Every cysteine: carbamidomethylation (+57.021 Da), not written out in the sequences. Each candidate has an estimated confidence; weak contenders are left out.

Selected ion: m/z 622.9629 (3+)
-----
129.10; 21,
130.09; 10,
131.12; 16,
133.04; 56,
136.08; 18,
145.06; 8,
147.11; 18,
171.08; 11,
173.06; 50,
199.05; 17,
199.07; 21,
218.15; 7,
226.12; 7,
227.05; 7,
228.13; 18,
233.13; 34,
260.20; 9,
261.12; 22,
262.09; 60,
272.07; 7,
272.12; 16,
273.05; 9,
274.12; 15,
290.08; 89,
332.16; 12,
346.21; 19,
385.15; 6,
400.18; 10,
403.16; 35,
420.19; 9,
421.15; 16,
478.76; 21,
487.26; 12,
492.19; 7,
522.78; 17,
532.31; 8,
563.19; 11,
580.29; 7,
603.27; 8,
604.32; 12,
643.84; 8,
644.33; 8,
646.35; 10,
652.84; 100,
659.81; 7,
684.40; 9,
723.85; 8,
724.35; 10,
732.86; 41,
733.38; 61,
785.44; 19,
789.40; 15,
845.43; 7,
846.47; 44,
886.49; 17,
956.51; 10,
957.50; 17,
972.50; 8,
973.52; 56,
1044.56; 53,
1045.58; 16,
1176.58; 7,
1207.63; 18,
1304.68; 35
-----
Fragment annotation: y1 at 147.11 | y2 at 260.20 | y5 at 684.40 | y6 at 785.44 | y7 at 886.49 | y8 at 973.52 | y9 at 1044.56 | y9²⁺ at 522.78 | y10 at 1207.63 | y10²⁺ at 604.32 | y11 at 1304.68 | y11²⁺ at 652.84 | y12²⁺ at 732.86 | y13²⁺ at 789.40 | b2 at 290.08 | b3 at 403.16 | b4 at 563.19 | y1-H2O at 129.10 | y1-NH3 at 130.09 | y11-H2O²⁺ at 643.84 | y11-NH3²⁺ at 644.33 | y12-H2O²⁺ at 723.85 | b2-H2O at 272.07 | b3-H2O at 385.15 | a1 at 133.04 | a2 at 262.09 | int PY-CO at 233.13 | int PY at 261.12 | int LC at 274.12 | int PYA at 332.16 | int CPY at 421.15 | int CPYA at 492.19 | imm(Y) at 136.08 | y12-H2O²⁺ 13C at 724.35
Call: CELCPYASTTMRHLK
ID confidence: confident, 99%
Precursor error: +4.4 ppm
Intensity explained: 65%
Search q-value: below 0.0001
Protein match: Transcriptional repressor CTCFL-like (LOC113503682, A0A7E5WLA4)
Organism: Trichoplusia ni
Order taken from the database: C1-E2, M11-H13

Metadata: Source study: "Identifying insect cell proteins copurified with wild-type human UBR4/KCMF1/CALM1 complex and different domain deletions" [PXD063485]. The biological material was derived from Trichoplusia ni. Recorded for this sample: strain: High Five cells; material: purified recombinant human UBR4/KCMF1/CALM1 complex with copurified insect proteins; extract: HisTrap affinity and size-exclusion purification. Cleavage enzyme: trypsin. Mass spectrometer: Orbitrap Exploris 480. Fragmentation method: HCD.